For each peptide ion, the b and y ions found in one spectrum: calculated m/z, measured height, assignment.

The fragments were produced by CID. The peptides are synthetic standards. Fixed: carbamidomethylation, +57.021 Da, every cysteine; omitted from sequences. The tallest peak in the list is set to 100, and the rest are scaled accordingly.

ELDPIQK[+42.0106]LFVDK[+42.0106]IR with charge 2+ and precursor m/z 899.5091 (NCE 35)
> 288.203/4 = y2
> 358.161/1 = b3
> 458.309/17 = y3
> 568.298/6 = b5
> 573.336/67 = y4
> 615.864/7 = y9²⁺
> 672.404/42 = y5
> 696.356/9 = b6
> 720.932/100 = y11²⁺
> 755.911/2 = b12²⁺
> 778.446/23 = y12²⁺
> 812.453/2 = b13²⁺
> 819.472/79 = y6
> 834.988/3 = y13²⁺
> 866.462/24 = b7
> 932.556/50 = y7
> 979.546/27 = b8
> 1102.662/35 = y8
> 1126.614/15 = b9
> 1225.683/25 = b10
> 1230.720/31 = y9
> 1340.710/7 = b11
> 1343.805/2 = y10
> 1440.857/10 = y11
> 1510.815/5 = b12
> 1555.884/2 = y12
> 1623.899/14 = b13

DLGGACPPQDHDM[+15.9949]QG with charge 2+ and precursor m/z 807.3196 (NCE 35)
> 343.161/1 = b4
> 351.133/1 = y3
> 414.198/10 = b5
> 520.709/5 = y9²⁺
> 574.229/32 = b6
> 574.743/6 = b11²⁺
> 600.724/9 = y10²⁺
> 603.219/3 = y5
> 636.243/2 = y11²⁺
> 664.753/8 = y12²⁺
> 671.282/2 = b7
> 693.264/40 = y13²⁺
> 705.774/2 = b13²⁺
> 718.246/4 = y6
> 749.806/4 = y14²⁺
> 769.804/17 = b14²⁺
> 896.393/2 = b9
> 943.357/4 = y8
> 1011.420/1 = b10
> 1040.410/100 = y9
> 1200.441/15 = y10
> 1263.506/2 = b12
> 1271.478/1 = y11
> 1410.541/3 = b13

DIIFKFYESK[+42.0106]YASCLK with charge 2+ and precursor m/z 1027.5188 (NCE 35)
> 342.202/15 = b3
> 420.228/2 = y3
> 489.271/10 = b4
> 507.260/22 = y4
> 528.774/1 = b8²⁺
> 564.274/3 = y9²⁺
> 578.297/16 = y5
> 617.366/3 = b5
> 657.342/3 = b10²⁺
> 719.340/1 = y11²⁺
> 738.874/3 = b11²⁺
> 741.360/31 = y6
> 764.434/20 = b6
> 774.393/8 = b12²⁺
> 783.387/23 = y12²⁺
> 817.909/8 = b13²⁺
> 856.921/28 = y13²⁺
> 897.924/5 = b14²⁺
> 911.466/13 = y7
> 913.463/9 = y14²⁺
> 927.497/12 = b7
> 954.466/11 = b15²⁺
> 970.005/27 = y15²⁺
> 998.498/77 = y8
> 1056.540/12 = b8
> 1127.540/32 = y9
> 1143.572/4 = b9
> 1290.604/58 = y10
> 1313.678/11 = b10
> 1437.672/100 = y11
> 1476.741/8 = b11
> 1547.778/10 = b12
> 1565.767/14 = y12
> 1634.810/3 = b13
> 1712.835/16 = y13
> 1794.841/4 = b14
> 1907.925/2 = b15

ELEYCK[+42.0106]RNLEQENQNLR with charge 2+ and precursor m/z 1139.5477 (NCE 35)
> 372.177/1 = b3
> 402.246/2 = y3
> 530.305/4 = y4
> 644.347/38 = y5
> 707.363/2 = y11²⁺
> 753.356/2 = b11²⁺
> 773.390/11 = y6
> 792.416/10 = y12²⁺
> 865.376/1 = b6
> 872.431/4 = y13²⁺
> 901.449/68 = y7
> 938.928/2 = b14²⁺
> 953.963/100 = y14²⁺
> 995.950/3 = b15²⁺
> 1018.484/6 = y15²⁺
> 1021.477/16 = b7
> 1030.491/21 = y8
> 1075.026/90 = y16²⁺
> 1143.575/3 = y9
> 1248.604/12 = b9
> 1257.618/35 = y10
> 1377.647/54 = b10
> 1413.719/2 = y11
> 1505.705/11 = b11
> 1634.748/29 = b12
> 1748.791/7 = b13
> 1876.849/4 = b14
> 1990.892/4 = b15

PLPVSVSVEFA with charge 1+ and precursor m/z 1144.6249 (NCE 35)
> 407.265/11 = b4
> 494.297/3 = b5
> 593.366/10 = b6
> 651.335/1 = y6
> 680.398/12 = b7
> 738.367/4 = y7
> 779.466/10 = b8
> 908.509/54 = b9
> 934.488/42 = y9
> 1047.572/1 = y10
> 1055.577/100 = b10

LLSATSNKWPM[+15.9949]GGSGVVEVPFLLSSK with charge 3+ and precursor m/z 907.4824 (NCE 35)
> 314.207/2 = b3
> 321.177/3 = y3
> 385.245/2 = b4
> 396.237/1 = y7²⁺
> 434.261/2 = y4
> 445.771/2 = y8²⁺
> 486.292/4 = b5
> 501.274/2 = b9²⁺
> 510.292/2 = y9²⁺
> 547.345/3 = y5
> 549.801/2 = b10²⁺
> 559.826/2 = y10²⁺
> 573.324/3 = b6
> 609.361/4 = y11²⁺
> 623.318/2 = b11²⁺
> 637.871/2 = y12²⁺
> 651.829/3 = b12²⁺
> 680.340/9 = b13²⁺
> 681.387/4 = y13²⁺
> 687.367/3 = b7
> 694.413/3 = y6
> 709.898/6 = y14²⁺
> 723.856/14 = b14²⁺
> 738.409/6 = y15²⁺
> 752.367/7 = b15²⁺
> 791.466/59 = y7
> 801.901/51 = b16²⁺
> 811.927/8 = y16²⁺
> 815.462/14 = b8
> 851.435/51 = b17²⁺
> 860.453/60 = y17²⁺
> 890.535/51 = y8
> 915.956/4 = b18²⁺
> 953.493/15 = y18²⁺
> 965.491/26 = b19²⁺
> 1001.541/42 = b9
> 1014.017/4 = b20²⁺
> 1017.540/8 = y19²⁺
> 1019.577/57 = y9
> 1074.562/8 = y20²⁺
> 1087.551/12 = b21²⁺
> 1098.594/6 = b10
> 1118.646/100 = y10
> 1168.601/10 = y22²⁺
> 1200.635/5 = b23²⁺
> 1204.120/10 = y23²⁺
> 1217.714/11 = y11
> 1244.151/5 = b24²⁺
> 1245.630/9 = b11
> 1247.636/23 = y24²⁺
> 1274.735/13 = y12
> 1287.667/6 = b25²⁺
> 1302.651/3 = b12
> 1304.178/2 = y25²⁺
> 1359.673/2 = b13
> 1361.767/3 = y13
> 1418.789/2 = y14
> 1446.705/2 = b14
> 1475.810/3 = y15
> 1602.794/2 = b16

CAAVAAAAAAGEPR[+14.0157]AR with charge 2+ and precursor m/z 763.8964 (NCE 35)
> 232.075/5 = b2
> 246.156/3 = y2
> 303.112/37 = b3
> 402.181/10 = b4
> 416.273/2 = y3
> 421.236/1 = y8²⁺
> 456.754/8 = y9²⁺
> 473.218/12 = b5
> 492.273/3 = y10²⁺
> 513.326/100 = y4
> 527.791/13 = y11²⁺
> 544.255/18 = b6
> 563.310/16 = y12²⁺
> 612.844/6 = y13²⁺
> 615.292/27 = b7
> 641.322/12 = b14²⁺
> 642.368/13 = y5
> 648.363/17 = y14²⁺
> 676.841/3 = b15²⁺
> 683.881/8 = y15²⁺
> 686.329/25 = b8
> 699.390/55 = y6
> 757.366/3 = b9
> 770.427/5 = y7
> 828.403/14 = b10
> 841.464/13 = y8
> 885.425/8 = b11
> 912.501/18 = y9
> 983.538/14 = y10
> 1014.467/17 = b12
> 1054.575/18 = y11
> 1125.612/12 = y12
> 1224.681/7 = y13
> 1281.637/4 = b14
> 1295.718/3 = y14
> 1352.674/10 = b15

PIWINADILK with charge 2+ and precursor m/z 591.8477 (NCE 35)
> 211.144/13 = b2
> 260.197/5 = y2
> 373.281/8 = y3
> 397.223/17 = b3
> 486.779/4 = y8²⁺
> 488.308/4 = y4
> 510.307/9 = b4
> 543.321/2 = y9²⁺
> 559.345/7 = y5
> 624.350/2 = b5
> 673.388/28 = y6
> 695.388/2 = b6
> 786.472/29 = y7
> 810.414/11 = b7
> 923.499/6 = b8
> 972.551/100 = y8
> 1036.583/5 = b9
> 1085.635/3 = y9

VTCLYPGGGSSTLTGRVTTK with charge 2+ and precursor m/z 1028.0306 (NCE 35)
> 361.154/2 = b3
> 474.238/5 = b4
> 637.301/7 = b5
> 661.399/5 = y6
> 709.884/23 = y15²⁺
> 762.447/7 = y7
> 791.376/13 = b7
> 847.957/3 = y17²⁺
> 848.397/3 = b8
> 875.531/4 = y8
> 905.419/2 = b9
> 927.973/8 = y18²⁺
> 954.978/3 = b19²⁺
> 976.579/4 = y9
> 978.496/3 = y19²⁺
> 992.451/2 = b10
> 1063.611/3 = y10
> 1150.643/3 = y11
> 1207.664/4 = y12
> 1264.686/4 = y13
> 1321.707/5 = y14
> 1418.760/100 = y15
> 1581.823/9 = y16
> 1706.853/1 = b17

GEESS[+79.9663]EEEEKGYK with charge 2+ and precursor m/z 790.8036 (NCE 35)
> 310.176/15 = y2
> 316.114/28 = b3
> 367.198/73 = y3
> 403.146/16 = b4
> 495.293/63 = y4
> 589.734/11 = y9²⁺
> 607.708/3 = b10²⁺
> 624.335/75 = y5
> 633.250/24 = y10²⁺
> 697.772/8 = y11²⁺
> 699.187/11 = b6
> 717.751/14 = b12²⁺
> 753.378/100 = y6
> 762.293/90 = y12²⁺
> 828.229/2 = b7
> 882.420/56 = y7
> 957.272/11 = b8
> 1011.463/53 = y8
> 1086.315/16 = b9
> 1178.461/17 = y9
> 1214.410/21 = b10
> 1265.493/10 = y10
> 1271.431/11 = b11
> 1434.494/33 = b12

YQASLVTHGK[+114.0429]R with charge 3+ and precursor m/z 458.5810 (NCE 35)
> 175.119/1 = y1
> 292.129/54 = b2
> 306.172/5 = y4²⁺
> 356.696/6 = y5²⁺
> 363.166/8 = b3
> 406.230/6 = y6²⁺
> 417.257/2 = y2
> 462.772/5 = y7²⁺
> 474.278/9 = y3
> 506.288/48 = y8²⁺
> 541.807/100 = y9²⁺
> 605.836/33 = y10²⁺
> 611.337/7 = y4
> 712.385/8 = y5
> 811.453/1 = y6

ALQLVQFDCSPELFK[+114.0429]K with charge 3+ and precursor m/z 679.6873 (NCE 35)
> 313.187/21 = b3
> 389.251/4 = y2
> 426.271/17 = b4
> 438.253/19 = y6²⁺
> 481.769/4 = y7²⁺
> 525.340/26 = b5
> 536.319/9 = y3
> 561.784/9 = y8²⁺
> 619.298/100 = y9²⁺
> 649.403/4 = y4
> 653.398/8 = b6
> 692.832/20 = y10²⁺
> 756.861/44 = y11²⁺
> 778.446/2 = y5
> 800.466/5 = b7
> 806.395/47 = y12²⁺
> 862.937/57 = y13²⁺
> 875.499/12 = y6
> 915.493/2 = b8
> 926.967/45 = y14²⁺
> 945.975/1 = b15²⁺
> 962.531/4 = y7
> 1075.524/1 = b9
> 1122.561/2 = y8
> 1162.556/2 = b10

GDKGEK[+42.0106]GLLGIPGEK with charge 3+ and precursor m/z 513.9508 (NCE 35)
> 301.151/2 = b3
> 329.164/1 = b6²⁺
> 357.213/18 = y7²⁺
> 358.172/8 = b4
> 414.217/43 = b8²⁺
> 430.230/23 = y4
> 442.266/2 = y9²⁺
> 470.759/83 = b9²⁺
> 487.215/1 = b5
> 499.269/10 = b10²⁺
> 527.319/5 = y10²⁺
> 543.314/11 = y5
> 555.811/15 = b11²⁺
> 600.335/100 = y6
> 657.320/6 = b6
> 697.370/2 = b14²⁺
> 713.419/31 = y7
> 714.342/15 = b7
> 827.426/14 = b8
> 883.525/1 = y9

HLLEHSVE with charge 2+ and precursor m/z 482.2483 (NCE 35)
> 148.060/7 = y1
> 247.129/18 = y2
> 251.150/40 = b2
> 315.672/25 = b5²⁺
> 334.161/5 = y3
> 359.188/93 = b6²⁺
> 364.234/4 = b3
> 408.722/100 = b7²⁺
> 471.220/9 = y4
> 493.277/9 = b4
> 600.262/5 = y5
> 630.336/25 = b5
> 713.346/42 = y6
> 717.368/27 = b6
> 816.436/7 = b7
> 826.430/15 = y7